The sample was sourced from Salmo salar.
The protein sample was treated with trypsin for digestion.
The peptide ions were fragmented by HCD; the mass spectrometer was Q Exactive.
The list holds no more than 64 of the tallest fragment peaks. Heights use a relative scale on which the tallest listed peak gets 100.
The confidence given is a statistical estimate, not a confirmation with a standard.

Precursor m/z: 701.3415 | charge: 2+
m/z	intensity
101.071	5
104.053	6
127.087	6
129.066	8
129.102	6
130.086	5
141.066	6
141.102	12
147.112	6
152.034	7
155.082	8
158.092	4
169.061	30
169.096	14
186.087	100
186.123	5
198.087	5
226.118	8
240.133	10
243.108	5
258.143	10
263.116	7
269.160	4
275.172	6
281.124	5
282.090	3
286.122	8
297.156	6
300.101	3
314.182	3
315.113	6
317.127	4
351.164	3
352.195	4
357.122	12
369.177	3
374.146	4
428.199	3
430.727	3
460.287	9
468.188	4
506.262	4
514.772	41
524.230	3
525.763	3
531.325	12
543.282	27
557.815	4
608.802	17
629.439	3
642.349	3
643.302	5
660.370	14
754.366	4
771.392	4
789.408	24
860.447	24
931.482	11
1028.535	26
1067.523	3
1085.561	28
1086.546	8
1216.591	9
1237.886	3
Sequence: GQMGPAAEEAK[Carbamidomethyl]QK - fairly high, 90%
Molecular formula: C57H96N18O21S; Monoisotopic mass: 1400.6718 Da; Mass error: -2.4 ppm; Matched intensity: 83%; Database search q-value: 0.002; Precursor neutral mass: 1400.668 Da
Assignments:
101.071	5	immonium Q
104.053	6	immonium M
127.087	6	internal GP-CO
129.066	8	?
129.102	6	y1-H2O+
130.086	5	y1-NH3+
141.066	6	?
141.102	12	internal PA-CO
147.112	6	y1+
152.034	7	?
155.082	8	internal GP
158.092	4	a2+
169.061	30	b2-NH3+
169.096	14	internal PA
186.087	100	b2+
186.123	5	?
198.087	5	?
226.118	8	internal GPA
240.133	10	internal PAA
243.108	5	?
258.143	10	y2-NH3+
263.116	7	?
269.160	4	?
275.172	6	y2+
281.124	5	?
282.090	3	?
286.122	8	internal MGP
297.156	6	internal GPAA
300.101	3	b3-NH3+
314.182	3	internal K[Carbamidomethyl]Q
315.113	6	?
317.127	4	b3+
351.164	3	?
352.195	4	?
357.122	12	b4-NH3+
369.177	3	internal PAAE
374.146	4	b4+
428.199	3	?
430.727	3	y7++
460.287	9	y3+
468.188	4	?
506.262	4	y9-NH3++
514.772	41	y9++
524.230	3	b6-H2O+
525.763	3	?
531.325	12	y4+
543.282	27	y10++
557.815	4	?
608.802	17	y11++
629.439	3	?
642.349	3	?
643.302	5	?
660.370	14	y5+
754.366	4	?
771.392	4	y6-H2O+
789.408	24	y6+
860.447	24	y7+
931.482	11	y8+
1028.535	26	y9+
1067.523	3	?
1085.561	28	y10+
1086.546	8	?
1216.591	9	y11+
1237.886	3	?